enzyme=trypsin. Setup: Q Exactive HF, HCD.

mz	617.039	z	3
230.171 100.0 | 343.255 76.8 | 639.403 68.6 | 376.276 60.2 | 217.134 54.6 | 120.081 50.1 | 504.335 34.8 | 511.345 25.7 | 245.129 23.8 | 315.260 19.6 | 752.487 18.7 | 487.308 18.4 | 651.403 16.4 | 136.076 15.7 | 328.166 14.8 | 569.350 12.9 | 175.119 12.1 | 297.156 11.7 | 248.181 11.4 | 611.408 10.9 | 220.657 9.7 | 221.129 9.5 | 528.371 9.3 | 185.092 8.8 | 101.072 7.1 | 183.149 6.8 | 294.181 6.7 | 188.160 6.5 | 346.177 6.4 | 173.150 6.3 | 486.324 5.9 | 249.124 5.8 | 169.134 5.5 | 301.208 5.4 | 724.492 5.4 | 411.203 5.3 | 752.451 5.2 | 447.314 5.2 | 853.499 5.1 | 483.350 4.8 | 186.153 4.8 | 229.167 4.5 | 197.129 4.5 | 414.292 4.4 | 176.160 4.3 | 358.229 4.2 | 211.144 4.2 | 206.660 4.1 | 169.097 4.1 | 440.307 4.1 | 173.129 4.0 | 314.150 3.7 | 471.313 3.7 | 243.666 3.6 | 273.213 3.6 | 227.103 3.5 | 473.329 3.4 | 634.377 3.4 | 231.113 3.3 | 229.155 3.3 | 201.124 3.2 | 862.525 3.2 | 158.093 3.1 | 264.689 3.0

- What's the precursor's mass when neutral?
  Take the m/z, subtract 1.00728, multiply what remains by 3, and you get 1848.095 Da.

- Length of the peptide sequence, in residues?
  12 residues long.

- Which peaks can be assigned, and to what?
  230.171 [tag ion]; 343.255 [b1]; 639.403 [b4]; 376.276 [y1]; 217.134 [int. PF-CO]; 120.081 [F immonium]; 504.335 [y2]; 511.345 [b3]; 245.129 [int. PF]; 315.260 [a1]; 752.487 [b5]; 487.308 [y2-NH3]; 651.403 [y3]; 328.166 [int. PFT-H2O]; 297.156 [int. PAQ]; 611.408 [a4]; 221.129 [int. FT-CO]; 101.072 [Q immonium]; 183.149 [int. IP-CO]; 346.177 [int. PFT]; 486.324 [y2-H2O]; 249.124 [int. FT]; 724.492 [a5]; 752.451 [y4]; 853.499 [y5]; 483.350 [a3]; 211.144 [int. IP]; 169.097 [int. PA]; 440.307 [b2]; 634.377 [y3-NH3]; 231.113 [int. FT-H2O]

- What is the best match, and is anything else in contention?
  [TMT6plex]-LPAQIPFTTFQK[TMT6plex]
How sure: near certain
Other possibilities: none

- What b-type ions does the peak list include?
  b1, b2, b3, b4 and b5.

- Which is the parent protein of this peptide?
  Uncharacterized protein (EHUX00137_LOCUS12997, A0A7S3W7W5), residues 105 to 116 (shared; other genes: 1).